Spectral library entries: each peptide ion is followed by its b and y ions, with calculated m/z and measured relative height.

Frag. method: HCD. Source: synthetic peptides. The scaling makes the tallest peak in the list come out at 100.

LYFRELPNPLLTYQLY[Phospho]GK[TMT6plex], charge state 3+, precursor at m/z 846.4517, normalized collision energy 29
Mz = 338.667; h = 6; ann = y_3++
Mz = 376.276; h = 25; ann = y_1
Mz = 395.209; h = 52; ann = y_4++
Mz = 433.297; h = 68; ann = y_2
Mz = 459.238; h = 37; ann = y_5++
Mz = 517.277; h = 23; ann = b_8++
Mz = 540.770; h = 28; ann = y_6++
Mz = 565.803; h = 58; ann = b_9++
Mz = 591.294; h = 13; ann = y_7++
Mz = 622.345; h = 47; ann = b_10++
Mz = 647.836; h = 8; ann = y_8++
Mz = 676.327; h = 95; ann = y_3
Mz = 678.887; h = 19; ann = b_11++
Mz = 709.367; h = 6; ann = b_5
Mz = 729.411; h = 28; ann = b_12++
Mz = 752.904; h = 29; ann = y_10++
Mz = 789.411; h = 100; ann = y_4
Mz = 810.943; h = 5; ann = b_13++
Mz = 822.451; h = 36; ann = b_6
Mz = 858.452; h = 8; ann = y_12++
Mz = 874.972; h = 6; ann = b_14++
Mz = 931.514; h = 9; ann = b_15++
Mz = 1033.547; h = 56; ann = b_8
Mz = 1080.533; h = 20; ann = y_6
Mz = 1081.540; h = 9; ann = b_17++
Mz = 1181.581; h = 24; ann = y_7
Mz = 1243.683; h = 15; ann = b_10
Mz = 1294.665; h = 5; ann = y_8
Mz = 1356.767; h = 12; ann = b_11
Mz = 1457.815; h = 6; ann = b_12

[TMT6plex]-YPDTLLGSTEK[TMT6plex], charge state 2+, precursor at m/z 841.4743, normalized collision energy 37
Mz = 376.276; h = 45; ann = y_1
Mz = 393.234; h = 100; ann = b_1
Mz = 490.286; h = 2; ann = b_2
Mz = 505.318; h = 15; ann = y_2
Mz = 605.313; h = 59; ann = b_3
Mz = 606.366; h = 18; ann = y_3
Mz = 645.361; h = 2; ann = y_10++
Mz = 693.398; h = 16; ann = y_4
Mz = 706.361; h = 22; ann = b_4
Mz = 750.419; h = 64; ann = y_5
Mz = 819.445; h = 30; ann = b_5
Mz = 863.504; h = 41; ann = y_6
Mz = 932.529; h = 13; ann = b_6
Mz = 976.588; h = 14; ann = y_7
Mz = 989.551; h = 5; ann = b_7
Mz = 1076.583; h = 5; ann = b_8
Mz = 1077.635; h = 36; ann = y_8
Mz = 1192.662; h = 8; ann = y_9
Mz = 1289.715; h = 66; ann = y_10
Mz = 1306.673; h = 3; ann = b_10

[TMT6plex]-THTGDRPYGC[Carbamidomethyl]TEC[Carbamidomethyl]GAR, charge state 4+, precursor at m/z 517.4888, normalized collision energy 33
Mz = 175.119; h = 29; ann = y_1
Mz = 232.108; h = 5; ann = y_4++
Mz = 234.642; h = 21; ann = b_2++
Mz = 246.156; h = 6; ann = y_2
Mz = 285.166; h = 10; ann = b_3++
Mz = 303.178; h = 42; ann = y_3
Mz = 313.677; h = 2; ann = b_4++
Mz = 331.218; h = 18; ann = b_1
Mz = 332.180; h = 1; ann = b_7+++
Mz = 347.153; h = 2; ann = y_6++
Mz = 386.535; h = 3; ann = b_8+++
Mz = 405.542; h = 5; ann = b_9+++
Mz = 449.241; h = 8; ann = b_6++
Mz = 458.886; h = 2; ann = b_10+++
Mz = 463.208; h = 100; ann = y_4
Mz = 468.277; h = 32; ann = b_2
Mz = 579.299; h = 8; ann = b_8++
Mz = 592.251; h = 43; ann = y_5
Mz = 607.809; h = 34; ann = b_9++
Mz = 663.788; h = 12; ann = y_11++
Mz = 687.825; h = 25; ann = b_10++
Mz = 693.298; h = 26; ann = y_6
Mz = 721.301; h = 7; ann = y_12++
Mz = 738.349; h = 9; ann = b_11++
Mz = 741.373; h = 5; ann = b_5
Mz = 749.812; h = 35; ann = y_13++
Mz = 800.336; h = 24; ann = y_14++
Mz = 802.870; h = 10; ann = b_12++
Mz = 853.329; h = 3; ann = y_7
Mz = 910.351; h = 6; ann = y_8
Mz = 1073.414; h = 2; ann = y_9
Mz = 1170.467; h = 8; ann = y_10

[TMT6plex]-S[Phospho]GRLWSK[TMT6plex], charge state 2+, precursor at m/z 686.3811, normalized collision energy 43
Mz = 376.276; h = 77; ann = y_1
Mz = 397.169; h = 3; ann = b_1
Mz = 463.308; h = 100; ann = y_2
Mz = 488.301; h = 21; ann = y_6++
Mz = 649.387; h = 68; ann = y_3
Mz = 762.471; h = 35; ann = y_4
Mz = 975.594; h = 4; ann = y_6

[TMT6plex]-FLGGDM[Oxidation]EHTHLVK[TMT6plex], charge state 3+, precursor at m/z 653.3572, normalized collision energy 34
Mz = 363.247; h = 38; ann = y_4++
Mz = 376.276; h = 55; ann = y_1
Mz = 377.239; h = 17; ann = b_1
Mz = 413.771; h = 29; ann = y_5++
Mz = 475.344; h = 100; ann = y_2
Mz = 482.301; h = 14; ann = y_6++
Mz = 490.323; h = 12; ann = b_2
Mz = 546.822; h = 6; ann = y_7++
Mz = 547.344; h = 8; ann = b_3
Mz = 566.768; h = 23; ann = b_8++
Mz = 588.428; h = 94; ann = y_3
Mz = 604.366; h = 6; ann = b_4
Mz = 617.292; h = 21; ann = b_9++
Mz = 620.339; h = 18; ann = y_8++
Mz = 685.822; h = 20; ann = b_10++
Mz = 719.393; h = 50; ann = b_5
Mz = 725.487; h = 77; ann = y_4
Mz = 734.874; h = 9; ann = y_11++
Mz = 742.364; h = 11; ann = b_11++
Mz = 791.416; h = 6; ann = y_12++
Mz = 791.898; h = 14; ann = b_12++
Mz = 826.535; h = 32; ann = y_5
Mz = 866.428; h = 8; ann = b_6
Mz = 995.471; h = 18; ann = b_7

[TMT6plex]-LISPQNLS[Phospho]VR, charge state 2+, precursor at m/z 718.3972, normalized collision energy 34
Mz = 175.119; h = 57; ann = y_1
Mz = 274.187; h = 40; ann = y_2
Mz = 343.254; h = 100; ann = b_1
Mz = 441.186; h = 2; ann = y_3
Mz = 456.338; h = 55; ann = b_2
Mz = 543.370; h = 54; ann = b_3
Mz = 768.482; h = 17; ann = b_5

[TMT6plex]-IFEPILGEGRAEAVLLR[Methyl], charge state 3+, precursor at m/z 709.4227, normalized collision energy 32
Mz = 189.135; h = 87; ann = y_1
Mz = 302.219; h = 4; ann = y_2
Mz = 343.254; h = 47; ann = b_1
Mz = 415.303; h = 5; ann = y_3
Mz = 471.298; h = 2; ann = y_8++
Mz = 490.323; h = 12; ann = b_2
Mz = 499.809; h = 100; ann = y_9++
Mz = 585.408; h = 19; ann = y_5
Mz = 592.841; h = 5; ann = y_11++
Mz = 619.365; h = 59; ann = b_3
Mz = 649.383; h = 4; ann = y_12++
Mz = 671.390; h = 20; ann = b_10++
Mz = 706.909; h = 4; ann = b_11++
Mz = 714.451; h = 9; ann = y_6
Mz = 716.418; h = 4; ann = b_4
Mz = 754.451; h = 67; ann = y_14++
Mz = 771.430; h = 14; ann = b_12++
Mz = 785.488; h = 16; ann = y_7
Mz = 806.948; h = 12; ann = b_13++
Mz = 818.973; h = 9; ann = y_15++
Mz = 829.502; h = 20; ann = b_5
Mz = 856.483; h = 23; ann = b_14++
Mz = 892.507; h = 38; ann = y_16++
Mz = 913.025; h = 32; ann = b_15++
Mz = 942.586; h = 9; ann = b_6
Mz = 969.567; h = 34; ann = b_16++
Mz = 999.608; h = 5; ann = b_7
Mz = 1128.650; h = 11; ann = b_8

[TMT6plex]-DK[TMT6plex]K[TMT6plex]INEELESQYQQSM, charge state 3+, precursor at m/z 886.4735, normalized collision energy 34
Mz = 150.058; h = 100; ann = y_1
Mz = 237.090; h = 60; ann = y_2
Mz = 345.197; h = 36; ann = b_1
Mz = 351.731; h = 3; ann = b_2++
Mz = 365.149; h = 16; ann = y_3
Mz = 530.360; h = 14; ann = b_3++
Mz = 586.902; h = 12; ann = b_4++
Mz = 643.924; h = 19; ann = b_5++
Mz = 702.455; h = 5; ann = b_2
Mz = 708.445; h = 29; ann = b_6++
Mz = 772.966; h = 78; ann = b_7++
Mz = 829.508; h = 33; ann = b_8++
Mz = 894.030; h = 50; ann = b_9++
Mz = 937.546; h = 29; ann = b_10++
Mz = 1001.575; h = 27; ann = b_11++
Mz = 1059.713; h = 3; ann = b_3
Mz = 1083.106; h = 4; ann = b_12++
Mz = 1147.136; h = 2; ann = b_13++
Mz = 1415.883; h = 1; ann = b_6
Mz = 1544.925; h = 1; ann = b_7
Mz = 1658.009; h = 1; ann = b_8

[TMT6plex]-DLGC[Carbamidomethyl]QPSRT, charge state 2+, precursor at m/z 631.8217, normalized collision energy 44
Mz = 120.066; h = 21; ann = y_1
Mz = 276.167; h = 6; ann = y_2
Mz = 345.197; h = 100; ann = b_1
Mz = 363.199; h = 3; ann = y_3
Mz = 458.281; h = 32; ann = b_2
Mz = 460.251; h = 21; ann = y_4
Mz = 515.303; h = 58; ann = b_3
Mz = 572.293; h = 11; ann = b_8++
Mz = 588.310; h = 4; ann = y_5
Mz = 675.333; h = 42; ann = b_4
Mz = 748.341; h = 3; ann = y_6
Mz = 803.392; h = 36; ann = b_5
Mz = 805.362; h = 13; ann = y_7
Mz = 900.445; h = 3; ann = b_6
Mz = 918.446; h = 39; ann = y_8
Mz = 987.477; h = 5; ann = b_7

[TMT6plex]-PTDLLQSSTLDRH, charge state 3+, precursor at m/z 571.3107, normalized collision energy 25
Mz = 156.077; h = 9; ann = y_1
Mz = 270.648; h = 1; ann = y_4++
Mz = 312.178; h = 7; ann = y_2
Mz = 321.172; h = 3; ann = y_5++
Mz = 364.688; h = 5; ann = y_6++
Mz = 408.204; h = 13; ann = y_7++
Mz = 427.205; h = 8; ann = y_3
Mz = 472.233; h = 15; ann = y_8++
Mz = 528.775; h = 5; ann = y_9++
Mz = 540.289; h = 13; ann = y_4
Mz = 543.298; h = 30; ann = b_3
Mz = 585.317; h = 4; ann = y_10++
Mz = 641.337; h = 19; ann = y_5
Mz = 656.382; h = 100; ann = b_4
Mz = 728.369; h = 25; ann = y_6
Mz = 769.466; h = 51; ann = b_5
Mz = 778.928; h = 16; ann = b_12++
Mz = 815.401; h = 56; ann = y_7
Mz = 897.524; h = 8; ann = b_6
Mz = 943.459; h = 26; ann = y_8
Mz = 984.556; h = 2; ann = b_7
Mz = 1056.543; h = 1; ann = y_9